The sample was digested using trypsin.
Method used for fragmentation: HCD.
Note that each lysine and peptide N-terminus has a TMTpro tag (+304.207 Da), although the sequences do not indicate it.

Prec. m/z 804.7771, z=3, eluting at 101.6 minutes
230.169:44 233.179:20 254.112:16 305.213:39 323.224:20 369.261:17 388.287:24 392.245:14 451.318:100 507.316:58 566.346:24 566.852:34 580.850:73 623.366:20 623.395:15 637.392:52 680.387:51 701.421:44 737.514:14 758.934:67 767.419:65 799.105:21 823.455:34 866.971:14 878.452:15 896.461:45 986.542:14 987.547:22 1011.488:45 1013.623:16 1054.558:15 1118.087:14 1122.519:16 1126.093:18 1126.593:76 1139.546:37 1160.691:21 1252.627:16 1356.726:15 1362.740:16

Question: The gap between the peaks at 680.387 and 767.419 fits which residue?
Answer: The peaks are 87.032 apart, matching serine (S) with residue mass 87.032.

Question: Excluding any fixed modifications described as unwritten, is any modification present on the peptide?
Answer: None to report.

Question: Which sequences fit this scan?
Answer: KFEFIQDESGGDK
How sure: 99%

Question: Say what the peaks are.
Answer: tag ion = 305.213; b1 2+ = 369.261; y1 = 451.318; b3 2+ = 507.316; y2 = 566.346; b4 2+ = 580.850; y3 = 623.366; b5 2+ = 637.392; y4 = 680.387; b6 2+ = 701.421; b1 = 737.514; b7 2+ = 758.934; y5 = 767.419; precursor-NH3 3+ = 799.105; b8 2+ = 823.455; b9 2+ = 866.971; y6-H2O = 878.452; y6 = 896.461; y7 = 1011.488; b3 = 1013.623; y8-NH3 = 1122.519; y8 = 1139.546; b4 = 1160.691; y9 = 1252.627

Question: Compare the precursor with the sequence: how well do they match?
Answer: Referenced to the computed m/z of 804.7791, the error is -2.5 ppm.

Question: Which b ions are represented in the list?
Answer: b1, b3, b4, b5, b6, b7, b8 and b9.

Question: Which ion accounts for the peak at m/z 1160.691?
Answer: m/z 1160.691 is due to b4, that is, the first 4 residues (KFEF), charge 1+.